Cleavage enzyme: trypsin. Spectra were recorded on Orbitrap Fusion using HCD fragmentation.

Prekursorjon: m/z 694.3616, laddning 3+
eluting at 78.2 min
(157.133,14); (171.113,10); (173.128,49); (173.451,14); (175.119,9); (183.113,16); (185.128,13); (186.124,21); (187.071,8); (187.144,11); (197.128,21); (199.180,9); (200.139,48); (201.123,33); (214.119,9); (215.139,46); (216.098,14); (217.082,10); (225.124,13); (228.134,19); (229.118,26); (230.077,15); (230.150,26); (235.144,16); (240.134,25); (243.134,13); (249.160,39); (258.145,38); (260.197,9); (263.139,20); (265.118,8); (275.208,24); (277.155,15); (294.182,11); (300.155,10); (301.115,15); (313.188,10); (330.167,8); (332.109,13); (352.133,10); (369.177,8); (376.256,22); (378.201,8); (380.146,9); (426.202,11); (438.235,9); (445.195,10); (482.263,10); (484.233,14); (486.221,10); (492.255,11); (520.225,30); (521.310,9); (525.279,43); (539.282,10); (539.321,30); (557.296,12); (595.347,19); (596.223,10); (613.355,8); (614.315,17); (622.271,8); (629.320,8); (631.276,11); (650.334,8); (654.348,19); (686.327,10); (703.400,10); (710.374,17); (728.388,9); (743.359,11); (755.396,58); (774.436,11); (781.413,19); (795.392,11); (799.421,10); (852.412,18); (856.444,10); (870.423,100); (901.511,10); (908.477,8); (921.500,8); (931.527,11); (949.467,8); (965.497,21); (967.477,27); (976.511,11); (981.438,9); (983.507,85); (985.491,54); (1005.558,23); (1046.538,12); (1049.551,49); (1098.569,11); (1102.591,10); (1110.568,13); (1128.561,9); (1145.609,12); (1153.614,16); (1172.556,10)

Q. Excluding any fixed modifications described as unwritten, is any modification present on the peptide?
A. No, nothing to report.

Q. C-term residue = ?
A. Lysine [K].

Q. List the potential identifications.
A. ELEKLDAEGILDTDYTKK
Confidence: 0.99

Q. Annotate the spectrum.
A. {"y7+": 870.423, "y8+": 983.507, "y6+": 755.396, "b9+": 985.491, "a2+": 215.139, "y4+": 539.321, "b9-H2O+": 967.477, "y2+": 275.208, "y3+": 376.256, "y8-H2O+": 965.497, "y5+": 654.348, "b5-H2O+": 595.347, "b7-H2O+": 781.413, "y7-H2O+": 852.412, "b6-H2O+": 710.374, "y10+": 1153.614, "b2+": 243.134, "b2-H2O+": 225.124, "DTD internal": 332.109, "b10+": 1098.569, "y8++": 492.255, "y17++": 976.511, "b4-H2O+": 482.263, "LDA internal": 300.155, "LDTD internal": 445.195, "b7+": 799.421, "TDY internal": 380.146, "y4-H2O+": 521.310, "b6+": 728.388, "y6++": 378.201, "LDT internal": 330.167, "b5+": 613.355}

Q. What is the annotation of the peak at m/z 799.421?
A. That's b7+ at m/z 799.421, in other words the first 7 residues (ELEKLDA), charge 1+.

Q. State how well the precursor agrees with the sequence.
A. From the calculated m/z, 694.3598, an error of +2.6 ppm follows.

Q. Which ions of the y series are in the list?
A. y2, y3, y4, y5, y6, y7, y8, y10 and y17.